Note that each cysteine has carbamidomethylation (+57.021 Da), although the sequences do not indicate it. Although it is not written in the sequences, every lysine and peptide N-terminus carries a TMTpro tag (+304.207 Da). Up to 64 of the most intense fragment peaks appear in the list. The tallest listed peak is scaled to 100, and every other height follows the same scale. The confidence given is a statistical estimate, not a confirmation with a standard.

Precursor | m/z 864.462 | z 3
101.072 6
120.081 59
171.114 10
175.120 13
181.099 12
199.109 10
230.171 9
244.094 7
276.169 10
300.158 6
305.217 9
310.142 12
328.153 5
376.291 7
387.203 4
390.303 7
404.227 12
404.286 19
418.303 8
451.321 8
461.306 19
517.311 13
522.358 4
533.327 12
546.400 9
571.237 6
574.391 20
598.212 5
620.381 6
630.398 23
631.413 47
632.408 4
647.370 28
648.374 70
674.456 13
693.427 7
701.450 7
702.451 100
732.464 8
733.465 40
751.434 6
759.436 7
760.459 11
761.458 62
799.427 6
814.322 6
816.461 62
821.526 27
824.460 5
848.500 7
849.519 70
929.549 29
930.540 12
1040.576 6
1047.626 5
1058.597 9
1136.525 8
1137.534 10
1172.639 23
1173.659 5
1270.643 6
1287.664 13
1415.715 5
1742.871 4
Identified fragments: y1 at 175.120; y2 at 276.169; y3 at 404.227; y4 at 517.311; y5 at 630.398; y6 at 759.436; y7 at 816.461; y8 at 929.549; y9 at 1058.597; y10 at 1172.639; y11 at 1287.664; y12 at 1415.715; y15 at 1742.871; b1 at 404.286; b2 at 461.306; b3 at 574.391; b4 at 631.413; b5 at 702.451; b6 at 849.519; b8 at 1047.626; y3-NH3 at 387.203; y7-NH3 at 799.427; y9-H2O at 1040.576; y11-NH3 at 1270.643; a1 at 376.291; a3 at 546.400; a5 at 674.456; a6 at 821.526; internal GI at 171.114; internal PT-H2O at 181.099; internal PT at 199.109; internal QD at 244.094; internal EIG at 300.158; internal PTE-H2O at 310.142; internal PTE at 328.153; internal PTEQD at 571.237; Imm-Q at 101.072; Imm-F at 120.081; intact tag at 305.217
Suggested sequence: VGIGAFPTEQDNEIGELLQTR, probability 0.99
Molecular formula: C107[13C]7H184N28[15N]2O38; Calculated monoisotopic mass: 2590.3563 Da; Share of listed intensity explained: 67%; Cleavages seen: 19 of 20; Source protein: Adenylosuccinate synthetase isozyme 2 (Adss2, P46664); Location: 304-324; Species: Mus musculus

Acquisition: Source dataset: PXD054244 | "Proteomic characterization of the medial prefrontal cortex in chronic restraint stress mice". The sample analysed here came from Mus musculus. Sample conditions: material: medial prefrontal cortex. Digestion enzyme: trypsin. Spectrometer: Orbitrap Fusion Lumos.